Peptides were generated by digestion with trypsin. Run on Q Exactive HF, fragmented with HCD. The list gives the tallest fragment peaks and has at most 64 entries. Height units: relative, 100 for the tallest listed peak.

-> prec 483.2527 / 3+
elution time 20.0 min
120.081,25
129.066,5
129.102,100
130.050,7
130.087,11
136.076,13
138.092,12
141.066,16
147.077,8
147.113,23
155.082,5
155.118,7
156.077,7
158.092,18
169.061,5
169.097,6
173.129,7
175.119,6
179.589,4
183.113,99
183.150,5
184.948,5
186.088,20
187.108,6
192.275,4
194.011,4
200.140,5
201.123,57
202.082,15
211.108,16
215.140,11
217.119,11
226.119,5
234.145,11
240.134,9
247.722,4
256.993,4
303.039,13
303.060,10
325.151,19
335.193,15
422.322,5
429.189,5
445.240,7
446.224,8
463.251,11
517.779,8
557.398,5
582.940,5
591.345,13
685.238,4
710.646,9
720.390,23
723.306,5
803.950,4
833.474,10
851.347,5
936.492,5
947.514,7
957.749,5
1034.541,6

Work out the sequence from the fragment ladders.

The precursor sits at m/z 483.2527 with charge 3+, so the neutral mass is 1446.736 Da.

In the y series, reading runs from the C-terminus and begins at water plus a proton (19.018):
y1 147.113: +128.095 = K
y2 234.145: +87.032 = S
y3 335.193: +101.048 = T
y4 463.251: +128.058 = Q
y5 591.345: +128.094 = K
y6 720.390: +129.045 = E
y7 833.474: +113.084 = L/I
y8 947.514: +114.040 = N
y9 1034.541: +87.027 = S
Remainder from the last y ion to MH+: 413.20 = an unassigned stretch

From these steps alone: [413.20]SNLEKQTSK. L is written for L/I.

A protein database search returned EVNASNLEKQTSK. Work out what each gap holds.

The gap of 413.20 is EVNA, calculated 413.191.
The whole peptide comes to 1446.731 Da, against 1446.736 measured.

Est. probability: 0.99
Identified fragments: 147.113 y(1) | 234.145 y(2) | 335.193 y(3) | 463.251 y(4) | 591.345 y(5) | 720.390 y(6) | 833.474 y(7) | 947.514 y(8) | 1034.541 y(9) | 517.779 y(9)++ | 129.102 y(1)-H2O | 130.087 y(1)-NH3 | 217.119 y(2)-NH3 | 445.240 y(4)-H2O | 446.224 y(4)-NH3 | 211.108 b(2)-H2O | 325.151 b(3)-H2O | 201.123 a(2)